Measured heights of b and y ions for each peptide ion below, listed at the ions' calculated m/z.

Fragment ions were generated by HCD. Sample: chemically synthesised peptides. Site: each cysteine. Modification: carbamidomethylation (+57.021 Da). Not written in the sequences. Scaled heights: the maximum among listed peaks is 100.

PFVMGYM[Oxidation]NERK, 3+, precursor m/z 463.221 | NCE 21
245.128	24 = b2
344.197	10 = b3
457.213	19 = y7²⁺
522.734	33 = y8²⁺
546.299	5 = y4
572.268	100 = y9²⁺
645.802	67 = y10²⁺

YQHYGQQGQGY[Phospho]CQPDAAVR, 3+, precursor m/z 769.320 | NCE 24
175.119	4 = y1
274.187	5 = y2
314.674	12 = y6²⁺
345.224	4 = y3
416.262	5 = y4
429.188	5 = b3
458.719	14 = y8²⁺
481.709	4 = b8²⁺
545.739	13 = b9²⁺
574.249	5 = b10²⁺
608.744	24 = y10²⁺
628.341	100 = y6
672.774	4 = y11²⁺
695.764	16 = b11²⁺
701.284	15 = y12²⁺
756.400	16 = y7
765.314	14 = y13²⁺
775.780	15 = b12²⁺
777.331	6 = b6
839.809	47 = b13²⁺
905.390	18 = b7
916.431	28 = y8
939.385	5 = y16²⁺
945.849	4 = b15²⁺
962.411	10 = b8
1007.915	5 = y17²⁺
1090.470	25 = b9
1159.460	5 = y9
1216.482	20 = y10
1390.521	12 = b11

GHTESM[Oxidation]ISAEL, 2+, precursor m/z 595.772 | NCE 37
132.102	56 = y1
195.088	46 = b2
261.145	7 = y2
296.135	24 = b3
330.126	14 = b6²⁺
332.182	2 = y3
386.668	2 = b7²⁺
425.178	22 = b4
430.184	12 = b8²⁺
465.703	2 = b9²⁺
512.210	32 = b5
567.261	9 = y10²⁺
659.245	100 = b6
772.329	31 = b7
859.361	13 = b8
930.399	11 = b9
1059.441	4 = b10

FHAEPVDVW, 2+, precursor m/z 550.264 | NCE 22
205.097	79 = y1
285.135	2 = b2
304.166	11 = y2
356.172	1 = b3
398.685	9 = b7²⁺
419.193	1 = y3
448.219	9 = b8²⁺
485.214	11 = b4
615.314	3 = y5
681.336	6 = b6
796.362	41 = b7
895.431	100 = b8

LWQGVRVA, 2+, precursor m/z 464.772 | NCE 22
189.123	6 = y2
300.171	55 = b2
315.190	3 = y6²⁺
345.224	6 = y3
370.714	4 = b6²⁺
408.230	21 = y7²⁺
420.248	5 = b7²⁺
428.229	11 = b3
501.314	41 = y5
629.373	100 = y6
815.452	8 = y7

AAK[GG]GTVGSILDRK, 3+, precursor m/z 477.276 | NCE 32
143.081	11 = b2
147.113	10 = y1
152.111	3 = y2²⁺
266.166	10 = y4²⁺
303.214	20 = y2
322.708	7 = y5²⁺
366.224	10 = y6²⁺
385.219	27 = b3
394.735	18 = y7²⁺
418.241	37 = y3
442.241	4 = b4
444.269	13 = y8²⁺
494.793	2 = y9²⁺
523.304	36 = y10²⁺
531.325	100 = y4
543.289	9 = b5
642.357	12 = b6
644.409	33 = y5
679.891	6 = y12²⁺
699.378	6 = b7
731.441	23 = y6
786.410	11 = b8
788.462	63 = y7
887.531	9 = y8
988.579	5 = y9
1045.600	13 = y10

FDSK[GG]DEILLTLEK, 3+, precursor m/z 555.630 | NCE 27
147.113	7 = y1
263.103	14 = b2
276.155	11 = y2
302.189	6 = y5²⁺
350.135	2 = b3
354.153	2 = b5²⁺
358.731	10 = y6²⁺
389.239	13 = y3
415.273	2 = y7²⁺
418.675	8 = b6²⁺
475.217	9 = b7²⁺
490.287	55 = y4
531.759	5 = b8²⁺
592.273	3 = b4
603.371	99 = y5
658.377	3 = y10²⁺
701.893	14 = y11²⁺
707.299	5 = b5
716.455	100 = y6
759.406	6 = y12²⁺
829.539	11 = y7
836.342	46 = b6
949.426	46 = b7
958.582	4 = y8
1062.510	15 = b8
1073.609	6 = y9

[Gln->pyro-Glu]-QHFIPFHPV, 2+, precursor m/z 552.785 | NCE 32
215.139	52 = y2
249.098	80 = b2
352.198	16 = y3
396.167	100 = b3
445.719	2 = b7²⁺
499.266	2 = y4
509.251	26 = b4
596.319	45 = y5
606.303	2 = b5
709.403	8 = y6
753.372	5 = b6
856.472	4 = y7
890.431	3 = b7

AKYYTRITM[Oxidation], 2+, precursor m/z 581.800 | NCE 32
166.053	5 = y1
200.139	31 = b2
267.101	6 = y2
363.203	13 = b3
499.277	1 = b8²⁺
526.266	1 = b4
536.286	3 = y4
546.281	13 = y8²⁺
637.334	18 = y5
783.415	4 = b6
800.397	47 = y6
896.499	3 = b7
963.460	100 = y7
997.547	2 = b8

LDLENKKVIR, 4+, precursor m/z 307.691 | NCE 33
175.119	94 = y1
229.118	10 = b2
288.203	54 = y2
322.234	7 = y5²⁺
333.882	2 = y8³⁺
379.256	16 = y6²⁺
387.271	100 = y3
443.777	8 = y7²⁺
500.319	2 = y8²⁺
515.366	93 = y4
643.461	24 = y5
757.504	11 = y6

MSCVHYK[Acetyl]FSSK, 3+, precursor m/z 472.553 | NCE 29
147.113	6 = y1
219.080	3 = b2
234.145	7 = y2
321.177	7 = y3
468.245	7 = y4
469.740	21 = y7²⁺
519.274	9 = y8²⁺
599.290	19 = y9²⁺
638.351	11 = y5
642.806	100 = y10²⁺
801.414	21 = y6
938.473	20 = y7
1037.542	6 = y8

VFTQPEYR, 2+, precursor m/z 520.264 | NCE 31
175.119	6 = y1
247.144	23 = b2
282.642	4 = y4²⁺
338.182	22 = y2
348.192	5 = b3
467.225	2 = y3
564.278	100 = y4
692.336	18 = y5
793.384	97 = y6
940.452	18 = y7

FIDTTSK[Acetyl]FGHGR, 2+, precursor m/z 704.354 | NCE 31
175.119	5 = y1
232.140	12 = y2
261.160	19 = b2
369.199	6 = y3
376.187	12 = b3
415.717	3 = y7²⁺
426.221	23 = y4
466.241	6 = y8²⁺
477.234	2 = b4
516.765	12 = y9²⁺
573.289	26 = y5
574.278	23 = y10²⁺
578.282	5 = b5
630.820	9 = y11²⁺
743.395	18 = y6
830.427	38 = y7
931.474	37 = y8
1032.522	32 = y9
1147.549	100 = y10
1176.568	2 = b10
1260.633	4 = y11

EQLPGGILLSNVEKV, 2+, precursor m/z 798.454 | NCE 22
246.181	9 = y2
258.108	42 = b2
371.193	50 = b3
375.224	8 = y3
474.292	3 = y4
582.288	2 = b6
588.335	5 = y5
613.361	93 = y12²⁺
669.903	31 = y13²⁺
675.367	17 = y6
695.372	6 = b7
788.451	11 = y7
808.456	3 = b8
901.535	16 = y8
921.540	5 = b9
1008.572	2 = b10
1014.619	3 = y9
1071.641	3 = y10
1128.662	5 = y11
1221.684	3 = b12
1225.715	100 = y12
1338.799	8 = y13
1350.726	2 = b13